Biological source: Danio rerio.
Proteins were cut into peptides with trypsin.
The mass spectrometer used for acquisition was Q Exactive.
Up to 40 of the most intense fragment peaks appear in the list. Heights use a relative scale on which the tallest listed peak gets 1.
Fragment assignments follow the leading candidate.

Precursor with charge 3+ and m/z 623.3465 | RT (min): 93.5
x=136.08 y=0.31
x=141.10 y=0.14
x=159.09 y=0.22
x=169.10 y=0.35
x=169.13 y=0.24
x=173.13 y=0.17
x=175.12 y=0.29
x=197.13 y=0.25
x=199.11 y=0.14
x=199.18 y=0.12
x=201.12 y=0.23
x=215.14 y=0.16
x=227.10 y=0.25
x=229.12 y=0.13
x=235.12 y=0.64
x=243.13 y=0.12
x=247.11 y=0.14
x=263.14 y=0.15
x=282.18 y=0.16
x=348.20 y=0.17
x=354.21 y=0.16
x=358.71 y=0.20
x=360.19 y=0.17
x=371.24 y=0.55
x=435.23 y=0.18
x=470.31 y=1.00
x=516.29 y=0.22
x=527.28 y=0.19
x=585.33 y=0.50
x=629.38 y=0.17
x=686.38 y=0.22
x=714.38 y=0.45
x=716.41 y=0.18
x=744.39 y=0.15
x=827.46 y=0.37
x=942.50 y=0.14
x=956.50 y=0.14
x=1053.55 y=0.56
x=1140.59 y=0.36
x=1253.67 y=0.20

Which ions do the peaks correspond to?
141.10	int PA-CO
169.10	int PA
169.13	a(2)
173.13	int LS-CO
175.12	y(1)
197.13	b(2)
199.11	int PE-CO
201.12	int LS
215.14	int EL-CO
227.10	int PE
235.12	int PH
243.13	int EL
282.18	int PAL
348.20	int LPH
354.21	y(3)-NH3
371.24	y(3)
435.23	int PHLS
470.31	y(4)
516.29	int PALPH
527.28	y(9)++
585.33	y(5)
629.38	int PALPHL
714.38	y(6)
744.39	y(13)++
827.46	y(7)
956.50	y(8)
1053.55	y(9)
1140.59	y(10)
1253.67	y(11)

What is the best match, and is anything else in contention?
VPALPHLSPELEDVPVR
How sure: 0.99
Other candidates: none

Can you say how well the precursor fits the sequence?
Compared with the calculated m/z (623.3474), the error amounts to -1.4 ppm.

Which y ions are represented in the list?
y1, y3, y4, y5, y6, y7, y8, y9, y10, y11 and y13.